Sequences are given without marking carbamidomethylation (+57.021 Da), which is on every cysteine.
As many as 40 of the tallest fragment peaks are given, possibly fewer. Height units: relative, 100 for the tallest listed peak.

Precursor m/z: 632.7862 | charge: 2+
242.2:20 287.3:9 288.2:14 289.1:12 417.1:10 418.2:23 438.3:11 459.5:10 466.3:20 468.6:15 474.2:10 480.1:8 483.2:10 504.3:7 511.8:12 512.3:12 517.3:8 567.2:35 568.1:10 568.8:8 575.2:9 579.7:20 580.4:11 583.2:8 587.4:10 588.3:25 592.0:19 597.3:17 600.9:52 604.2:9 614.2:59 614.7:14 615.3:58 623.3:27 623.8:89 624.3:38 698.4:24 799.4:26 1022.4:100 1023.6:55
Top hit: DVNHTFASM[Oxidation]AR
Probability: 99%
Modified residues: oxidation on M9
Elemental formula: C52H81N17O18S
Theoretical neutral mass: 1263.5666 Da
Matched intensity: 24%
Bonds covered: 3 of 10
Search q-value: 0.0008
Taxon: Prymnesium parvum
Measured neutral mass: 1263.558 Da
Order taken from the database: D1-H4, F6-A7, S8-R11
Ion assignments: 438.3 (a4), 466.3 (b4), 480.1 (y4), 567.2 (b5), 568.1 (b5 M+1), 623.8 (precursor-18(2+)), 698.4 (y6), 799.4 (y7)

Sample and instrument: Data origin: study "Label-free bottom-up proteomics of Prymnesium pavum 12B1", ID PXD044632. Sample source (organism): Prymnesium parvum. Sample details: strain: 12B1; material: lyophilized cell pellet; extract: tryptic peptides (urea/SDS lysate). Enzyme: trypsin. The instrument was Orbitrap Fusion, and the fragmentation method was CID. Low-resolution MS/MS; allow 0.5 m/z on fragment masses.